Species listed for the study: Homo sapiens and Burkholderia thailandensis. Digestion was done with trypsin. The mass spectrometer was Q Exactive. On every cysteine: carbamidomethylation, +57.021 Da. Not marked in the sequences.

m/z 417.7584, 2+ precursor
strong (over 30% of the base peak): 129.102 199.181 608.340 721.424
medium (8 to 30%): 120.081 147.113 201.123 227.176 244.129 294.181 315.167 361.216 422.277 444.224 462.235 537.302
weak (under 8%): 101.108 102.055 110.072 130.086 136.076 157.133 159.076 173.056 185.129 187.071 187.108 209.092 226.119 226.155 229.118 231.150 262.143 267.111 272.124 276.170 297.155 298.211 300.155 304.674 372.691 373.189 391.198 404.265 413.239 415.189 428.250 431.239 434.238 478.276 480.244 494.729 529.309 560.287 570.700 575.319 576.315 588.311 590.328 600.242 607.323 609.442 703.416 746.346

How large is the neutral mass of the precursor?
The m/z less the proton mass (1.00728), all multiplied by 2, is 833.502 Da.

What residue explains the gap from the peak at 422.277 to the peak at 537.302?
The residue mass of aspartate (D) is 115.027, which matches the gap of 115.025.

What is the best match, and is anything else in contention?
LLADKFK, probability 0.99

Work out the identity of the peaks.
y5 608.340; a2 199.181; y1-H2O 129.102; y6 721.424; b2 227.176; ADKF internal 462.235; y2 294.181; y3 422.277; immonium F 120.081; y4 537.302; y6 2+ 361.216; DK internal 244.129; y1 147.113; ADK internal 315.167; y5-H2O 590.328; y2-H2O 276.170; DKF internal 391.198; y1-NH3 130.086; LADK internal 428.250; LA-CO internal 157.133; y5 2+ 304.674; y3-H2O 404.265; y6-H2O 703.416; LA internal 185.129; LAD internal 300.155; b4 413.239; AD internal 187.071; b3 298.211; AD-CO internal 159.076; immonium K 101.108

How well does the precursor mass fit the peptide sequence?
+1.4 ppm, based on a calculated m/z of 417.7578.

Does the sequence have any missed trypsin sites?
1 skipped, after K5.